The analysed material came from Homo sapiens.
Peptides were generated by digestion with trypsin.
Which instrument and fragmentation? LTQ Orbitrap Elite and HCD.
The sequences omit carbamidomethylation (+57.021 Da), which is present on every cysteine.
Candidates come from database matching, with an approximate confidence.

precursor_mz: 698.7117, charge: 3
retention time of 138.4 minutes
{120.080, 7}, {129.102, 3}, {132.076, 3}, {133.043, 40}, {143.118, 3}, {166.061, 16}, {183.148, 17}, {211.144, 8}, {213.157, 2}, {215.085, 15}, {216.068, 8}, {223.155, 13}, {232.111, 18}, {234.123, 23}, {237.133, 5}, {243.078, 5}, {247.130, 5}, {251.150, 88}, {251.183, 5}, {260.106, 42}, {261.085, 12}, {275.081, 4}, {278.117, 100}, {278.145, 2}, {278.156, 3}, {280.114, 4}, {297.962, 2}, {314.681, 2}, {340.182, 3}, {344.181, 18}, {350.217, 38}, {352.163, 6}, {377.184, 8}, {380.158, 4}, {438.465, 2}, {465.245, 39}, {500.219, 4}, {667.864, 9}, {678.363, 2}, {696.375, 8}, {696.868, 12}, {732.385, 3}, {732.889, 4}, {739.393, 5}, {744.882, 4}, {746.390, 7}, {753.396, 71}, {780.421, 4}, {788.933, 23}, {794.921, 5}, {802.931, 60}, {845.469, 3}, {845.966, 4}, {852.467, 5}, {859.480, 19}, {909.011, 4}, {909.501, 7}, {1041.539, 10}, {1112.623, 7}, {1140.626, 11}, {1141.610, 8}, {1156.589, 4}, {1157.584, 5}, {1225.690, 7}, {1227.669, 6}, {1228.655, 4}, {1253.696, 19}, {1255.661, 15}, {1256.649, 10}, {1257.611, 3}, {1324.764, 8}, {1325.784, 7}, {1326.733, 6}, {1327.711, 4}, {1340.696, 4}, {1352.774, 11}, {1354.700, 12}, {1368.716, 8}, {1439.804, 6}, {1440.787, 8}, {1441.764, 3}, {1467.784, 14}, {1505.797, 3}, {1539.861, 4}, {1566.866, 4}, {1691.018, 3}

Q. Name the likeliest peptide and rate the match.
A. LHVDPENFRLLGNVLVCV
P(correct): 99%

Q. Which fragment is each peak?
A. 120.080 is imm(F), 133.043 is imm(C(cam)), 213.157 is internal-VL, 223.155 is a2, 237.133 is internal-HV, 251.150 is b2, 260.106 is y2-H2O, 278.117 is y2, 350.217 is b3, 352.163 is internal-HVD, 377.184 is y3, 465.245 is b4, 667.864 is b11 2+, 696.375 is b12 2+, 744.882 is b13-NH3 2+, 753.396 is b13 2+, 802.931 is b14 2+, 859.480 is b15 2+, 909.011 is b16 2+, 1505.797 is b13

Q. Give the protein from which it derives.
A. Hemoglobin subunit delta (HBD, P02042), residues 97 to 114; the same sequence is also encoded elsewhere (other genes: 1).

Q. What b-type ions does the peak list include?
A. b2, b3, b4, b11, b12, b13, b14, b15 and b16.

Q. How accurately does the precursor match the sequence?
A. The m/z should be 698.7103 in theory, so the error is +2.0 ppm.